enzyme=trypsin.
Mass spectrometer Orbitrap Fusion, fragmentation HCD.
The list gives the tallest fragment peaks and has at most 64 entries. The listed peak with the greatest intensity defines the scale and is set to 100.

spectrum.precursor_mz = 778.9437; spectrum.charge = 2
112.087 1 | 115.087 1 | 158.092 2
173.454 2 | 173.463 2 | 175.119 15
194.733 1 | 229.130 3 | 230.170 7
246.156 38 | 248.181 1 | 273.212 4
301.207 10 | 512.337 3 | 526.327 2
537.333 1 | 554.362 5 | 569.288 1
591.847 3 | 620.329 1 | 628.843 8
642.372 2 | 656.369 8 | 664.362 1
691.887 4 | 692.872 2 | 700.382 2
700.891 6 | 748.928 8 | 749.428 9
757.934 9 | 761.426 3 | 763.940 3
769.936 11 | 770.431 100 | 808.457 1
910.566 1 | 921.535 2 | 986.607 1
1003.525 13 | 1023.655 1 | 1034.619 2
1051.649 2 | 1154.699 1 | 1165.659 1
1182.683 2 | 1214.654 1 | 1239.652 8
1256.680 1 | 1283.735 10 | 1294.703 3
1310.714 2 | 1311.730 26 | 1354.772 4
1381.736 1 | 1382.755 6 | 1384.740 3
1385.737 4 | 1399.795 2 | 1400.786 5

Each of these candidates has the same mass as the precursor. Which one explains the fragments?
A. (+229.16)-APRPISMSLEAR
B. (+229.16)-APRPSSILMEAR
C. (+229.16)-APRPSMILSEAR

Pick B, (+229.16)-APRPSSILMEAR. How many b and y ions match? 13 for A, 15 for B and 13 for C.

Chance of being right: 99%
Peak identities:
ion	m/z
y1 +R	175.119
y2 +A	246.156
y9	1003.525
y11 +PR	1256.680
y11²⁺	628.843
b1 +(+229.16)-A	301.207
b3 +PR	554.362
b8	1051.649
b8²⁺	526.327
b9 +M	1182.683
b9²⁺	591.847
b10 +E	1311.730
b10²⁺	656.369
b11 +A	1382.755
b11²⁺	691.887
y1-NH3	158.092
y2-NH3	229.130
y11-NH3	1239.652
y11-NH3²⁺	620.329
b3-NH3	537.333
b6-NH3	808.457
b7-NH3	921.535
b8-NH3	1034.619
b9-NH3	1165.659
b10-NH3	1294.703
a1	273.212
a8	1023.655
a9	1154.699
a10	1283.735
a11	1354.772
precursor-H2O²⁺	769.936
precursor-NH3²⁺	770.431
immonium R-NH3	112.087
whole tag	230.170